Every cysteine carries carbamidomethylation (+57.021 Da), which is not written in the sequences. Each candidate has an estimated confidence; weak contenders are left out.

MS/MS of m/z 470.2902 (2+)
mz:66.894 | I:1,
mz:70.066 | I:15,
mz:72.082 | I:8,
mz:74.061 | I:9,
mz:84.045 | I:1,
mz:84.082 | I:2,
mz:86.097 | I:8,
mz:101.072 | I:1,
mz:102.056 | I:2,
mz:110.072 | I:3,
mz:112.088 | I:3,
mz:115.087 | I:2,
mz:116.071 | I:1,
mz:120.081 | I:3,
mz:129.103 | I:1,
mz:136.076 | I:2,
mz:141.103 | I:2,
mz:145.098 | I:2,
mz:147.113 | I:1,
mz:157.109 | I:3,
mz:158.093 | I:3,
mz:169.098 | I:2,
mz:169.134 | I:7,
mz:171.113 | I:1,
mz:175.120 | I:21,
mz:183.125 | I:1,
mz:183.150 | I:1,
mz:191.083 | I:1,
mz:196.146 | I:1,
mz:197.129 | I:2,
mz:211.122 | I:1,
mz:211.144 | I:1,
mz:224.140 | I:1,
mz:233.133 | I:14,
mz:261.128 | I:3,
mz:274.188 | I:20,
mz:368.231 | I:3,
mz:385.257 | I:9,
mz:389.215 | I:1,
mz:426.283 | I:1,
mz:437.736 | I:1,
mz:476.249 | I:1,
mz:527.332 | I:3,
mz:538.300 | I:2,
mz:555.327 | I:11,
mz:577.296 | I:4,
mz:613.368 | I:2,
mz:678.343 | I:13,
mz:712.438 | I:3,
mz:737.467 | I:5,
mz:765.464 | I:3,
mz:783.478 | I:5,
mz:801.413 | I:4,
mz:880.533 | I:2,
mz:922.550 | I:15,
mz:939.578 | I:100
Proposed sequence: RAVVEPLR, 99%
Mods: none
Chemical formula: C41H74N14O11
Error: -0.3 ppm
Intensity explained: 62%
Backbone bonds with an ion: 6 of 7
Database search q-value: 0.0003
From protein: Chaperonin GroEL (groL2, A0ABY3Z609)
Residues: 445-452
Peaks accounted for:
m/z 70.066: Imm-P
m/z 72.082: Imm-V
m/z 84.045: Imm-E-H2O
m/z 86.097: Imm-L/I
m/z 102.056: Imm-E
m/z 112.088: Imm-R-NH3
m/z 157.109: y1-H2O
m/z 158.093: y1-NH3
m/z 175.120: y1
m/z 211.122: b2-NH3
m/z 368.231: y3-NH3
m/z 385.257: y3
m/z 426.283: b4
m/z 527.332: a5
m/z 538.300: b5-NH3
m/z 555.327: b5
m/z 613.368: y5
m/z 712.438: y6
m/z 737.467: a7
m/z 765.464: b7
m/z 783.478: y7
m/z 939.578: p

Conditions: The material is from Streptomyces rimosus subsp. rimosus. Sample conditions: material: cells. Proteolysis was carried out with trypsin. Analysis was carried out on Q Exactive HF. Fragment peaks have been charge-reduced to 1+ wherever their charge could be determined.